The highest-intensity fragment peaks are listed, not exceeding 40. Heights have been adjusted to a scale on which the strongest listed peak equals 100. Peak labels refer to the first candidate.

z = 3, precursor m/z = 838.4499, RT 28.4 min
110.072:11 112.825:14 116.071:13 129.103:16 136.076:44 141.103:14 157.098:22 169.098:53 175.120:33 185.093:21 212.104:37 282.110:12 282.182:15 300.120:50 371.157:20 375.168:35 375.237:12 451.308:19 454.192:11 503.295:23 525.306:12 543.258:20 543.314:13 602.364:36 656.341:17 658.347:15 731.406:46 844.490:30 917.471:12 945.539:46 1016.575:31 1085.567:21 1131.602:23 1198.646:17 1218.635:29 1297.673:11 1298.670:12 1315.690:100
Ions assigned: 136.08 (imm(Y)); 141.10 (internal PA-CO); 157.10 (internal PS-CO); 169.10 (internal PA); 175.12 (y1); 185.09 (internal PS); 212.10 (internal PN); 282.11 (internal PSD-H2O); 282.18 (internal PAI); 300.12 (internal PSD); 371.16 (internal PSDA); 375.17 (internal PNY); 375.24 (y3); 503.30 (y4); 525.31 (b5-H2O); 543.26 (internal PNYPA); 543.31 (b5); 602.36 (y5); 656.34 (internal PNYPAI); 658.35 (y12(2+)); 731.41 (y6); 844.49 (y7); 917.47 (b8); 945.54 (y8); 1016.58 (y9); 1085.57 (b10); 1131.60 (y10); 1198.65 (b11); 1218.64 (y11); 1297.67 (y12-H2O); 1298.67 (y12-NH3); 1315.69 (y12)
Top candidate: DKVSLPNYPAIPSDATLEVQSLR (98%)
Mods: none | Molecular formula: C111H181N29O37 | Error: +4.2 ppm | Intensity explained: 91% | Bonds covered: 14 of 22 | Cleavage: one end was not made by the enzyme

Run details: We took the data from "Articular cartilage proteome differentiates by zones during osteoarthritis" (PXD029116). The sample was taken from Homo sapiens. Digestion protease: trypsin. Acquisition was done on Q Exactive.